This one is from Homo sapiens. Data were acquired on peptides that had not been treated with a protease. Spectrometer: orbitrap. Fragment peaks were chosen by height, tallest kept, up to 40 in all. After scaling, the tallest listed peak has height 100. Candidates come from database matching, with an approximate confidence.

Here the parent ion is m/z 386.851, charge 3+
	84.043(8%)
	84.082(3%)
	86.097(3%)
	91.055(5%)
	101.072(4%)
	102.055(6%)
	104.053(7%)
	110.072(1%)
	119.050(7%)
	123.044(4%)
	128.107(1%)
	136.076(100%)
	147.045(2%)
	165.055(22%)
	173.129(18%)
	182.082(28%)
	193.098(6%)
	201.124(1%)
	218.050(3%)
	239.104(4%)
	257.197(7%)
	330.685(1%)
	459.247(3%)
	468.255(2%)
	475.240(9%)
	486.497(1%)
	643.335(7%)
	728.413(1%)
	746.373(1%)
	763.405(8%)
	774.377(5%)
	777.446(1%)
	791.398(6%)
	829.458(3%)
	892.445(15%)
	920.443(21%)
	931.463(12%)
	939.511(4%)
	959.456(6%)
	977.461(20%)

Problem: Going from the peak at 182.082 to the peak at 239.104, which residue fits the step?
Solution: Observed difference: 57.022. Matching residue: glycine (G). Residue mass: 57.021.

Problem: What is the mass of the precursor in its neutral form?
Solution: 1157.531 Da; that is (m/z − 1.00728) times 3.

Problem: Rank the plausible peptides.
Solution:
1. RYRPSMEGY, probability 99%

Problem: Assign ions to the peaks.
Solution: imm(E) at 102.055 | imm(M) at 104.053 | imm(Y) at 136.076 | y1 at 182.082 | y2 at 239.104 | b5++ at 330.685 | b3-NH3 at 459.247 | b5-NH3 at 643.335 | a6 at 763.405 | b6-NH3 at 774.377 | b6 at 791.398 | a7 at 892.445 | b7 at 920.443 | b8-H2O at 959.456 | b8 at 977.461

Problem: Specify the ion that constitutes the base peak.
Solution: The m/z 136.076 peak is imm(Y), meaning the immonium ion of tyrosine.